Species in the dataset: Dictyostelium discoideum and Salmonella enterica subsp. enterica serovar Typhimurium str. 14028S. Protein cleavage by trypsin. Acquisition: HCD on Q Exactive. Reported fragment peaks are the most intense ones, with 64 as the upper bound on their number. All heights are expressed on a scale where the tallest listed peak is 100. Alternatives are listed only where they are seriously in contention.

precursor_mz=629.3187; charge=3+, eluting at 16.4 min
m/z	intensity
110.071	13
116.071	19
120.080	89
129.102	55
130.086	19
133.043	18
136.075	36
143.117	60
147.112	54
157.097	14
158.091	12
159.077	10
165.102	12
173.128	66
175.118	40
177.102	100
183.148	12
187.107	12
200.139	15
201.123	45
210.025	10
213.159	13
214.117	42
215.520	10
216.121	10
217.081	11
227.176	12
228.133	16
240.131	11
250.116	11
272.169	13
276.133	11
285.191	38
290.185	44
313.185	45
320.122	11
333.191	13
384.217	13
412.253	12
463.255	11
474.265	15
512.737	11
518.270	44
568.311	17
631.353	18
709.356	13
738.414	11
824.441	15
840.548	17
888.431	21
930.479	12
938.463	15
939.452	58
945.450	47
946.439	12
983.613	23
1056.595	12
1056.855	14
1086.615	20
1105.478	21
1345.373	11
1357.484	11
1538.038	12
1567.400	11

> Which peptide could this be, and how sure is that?
VGGVVLANAC[Carbamidomethyl]GPC[Carbamidomethyl]IGQWK
Confidence: very high

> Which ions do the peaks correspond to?
147.11 [y1] | 333.19 [y2] | 518.27 [y4] | 631.35 [y5] | 888.43 [y7] | 945.45 [y8] | 1105.48 [y9] | 157.10 [b2] | 214.12 [b3] | 313.19 [b4] | 412.25 [b5] | 130.09 [y1-NH3] | 129.10 [a2] | 285.19 [a4] | 133.04 [immonium C(cam)]

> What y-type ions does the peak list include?
y1, y2, y4, y5, y7, y8 and y9.

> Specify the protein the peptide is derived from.
Probable aconitate hydratase, mitochondrial (aco2, Q54XS2, Dictyostelium discoideum), residues 426 to 443.